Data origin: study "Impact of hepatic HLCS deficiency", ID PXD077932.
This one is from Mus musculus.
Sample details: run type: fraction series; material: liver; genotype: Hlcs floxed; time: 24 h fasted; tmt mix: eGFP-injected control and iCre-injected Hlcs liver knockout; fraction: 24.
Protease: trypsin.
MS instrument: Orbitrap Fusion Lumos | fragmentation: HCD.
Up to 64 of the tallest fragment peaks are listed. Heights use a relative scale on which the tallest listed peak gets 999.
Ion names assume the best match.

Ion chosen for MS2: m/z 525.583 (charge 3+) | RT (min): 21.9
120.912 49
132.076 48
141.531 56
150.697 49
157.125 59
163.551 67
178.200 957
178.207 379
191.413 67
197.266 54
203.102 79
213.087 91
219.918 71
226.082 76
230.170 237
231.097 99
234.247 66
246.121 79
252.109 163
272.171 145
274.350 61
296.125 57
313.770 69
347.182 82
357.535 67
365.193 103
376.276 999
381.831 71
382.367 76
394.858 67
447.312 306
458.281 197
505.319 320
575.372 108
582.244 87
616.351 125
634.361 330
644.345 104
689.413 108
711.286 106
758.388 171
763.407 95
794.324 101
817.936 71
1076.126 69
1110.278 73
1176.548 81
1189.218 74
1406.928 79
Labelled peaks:
y1 +K(+229.16) 376.276
y2 +E 505.319
y3 +E 634.361
y4 +E 763.407
b2 +HN 252.109
b3 +L 365.193
b5 +C(+57.02)G 582.244
b6 +E 711.286
y3-18 616.351
b3-18 347.182
b7-18 794.324
whole tag 230.170
Assignment: HNLC(+57.02)GETEEEK(+229.16) (confidence 0.99)
Elemental formula: C61[13C]4H104N17[15N]O25S
Theoretical neutral mass: 1573.7245 Da
Explained intensity: 38%
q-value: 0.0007
Protein match: Glutathione S-transferase Mu 4 (Gstm4, Q8R5I6)
Residues: 84-94
Taxon: Mus musculus